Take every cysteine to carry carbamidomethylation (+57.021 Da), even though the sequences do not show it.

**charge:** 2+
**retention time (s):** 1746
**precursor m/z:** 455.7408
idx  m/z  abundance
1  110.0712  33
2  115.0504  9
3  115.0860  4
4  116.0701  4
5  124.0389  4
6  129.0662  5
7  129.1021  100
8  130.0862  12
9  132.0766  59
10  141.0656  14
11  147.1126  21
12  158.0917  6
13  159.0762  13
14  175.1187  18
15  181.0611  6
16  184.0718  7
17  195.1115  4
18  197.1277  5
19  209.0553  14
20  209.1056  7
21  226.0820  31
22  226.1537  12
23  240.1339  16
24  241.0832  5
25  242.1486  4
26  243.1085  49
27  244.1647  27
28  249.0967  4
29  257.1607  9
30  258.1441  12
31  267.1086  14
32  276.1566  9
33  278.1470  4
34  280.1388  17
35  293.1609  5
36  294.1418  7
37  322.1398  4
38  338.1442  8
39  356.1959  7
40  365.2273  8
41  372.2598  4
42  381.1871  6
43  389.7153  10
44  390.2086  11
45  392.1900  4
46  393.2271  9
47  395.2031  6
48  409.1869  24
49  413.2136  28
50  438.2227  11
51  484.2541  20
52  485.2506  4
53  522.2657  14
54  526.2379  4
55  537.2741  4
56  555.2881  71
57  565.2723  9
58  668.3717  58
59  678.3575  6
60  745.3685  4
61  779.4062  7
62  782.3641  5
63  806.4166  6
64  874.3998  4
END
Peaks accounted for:
  147.1126 y1 +K
  276.1566 y2 +E
  413.2136 y3 +H
  484.2541 y4 +A
  555.2881 y5 +A
  278.1470 y5^2
  668.3717 y6 +I
  243.1085 b2 +NQ
  356.1959 b3 +I
  129.1021 y1-H2O
  130.0862 y1-NH3
  258.1441 y2-H2O
  395.2031 y3-H2O
  537.2741 y5-H2O
  779.4062 y7-NH3
  389.7153 y7-H2O^2
  390.2086 y7-NH3^2
  226.0820 b2-NH3
  242.1486 QI internal
  249.0967 HE-H2O internal
  267.1086 HE internal
  280.1388 AAH internal
  338.1442 AHE internal
  393.2271 IAAH internal
  110.0712 imm. H
Interpretation: NQIAAHEK
Posterior probability: 99%
Formula: C38H63N13O13
Monoisotopic mass: 909.4668 Da
Share of listed intensity explained: 59%
Source protein: Transport and Golgi organization protein 1 homolog (Mia3, Q8BI84)
Location: 1616-1623

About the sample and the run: The sample analysed here came from Mus musculus. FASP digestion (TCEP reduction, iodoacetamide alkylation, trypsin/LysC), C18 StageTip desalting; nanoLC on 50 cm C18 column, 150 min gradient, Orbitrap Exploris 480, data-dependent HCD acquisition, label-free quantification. Digest: trypsin. Fragment spectra were generated by HCD and measured on Orbitrap Exploris 480.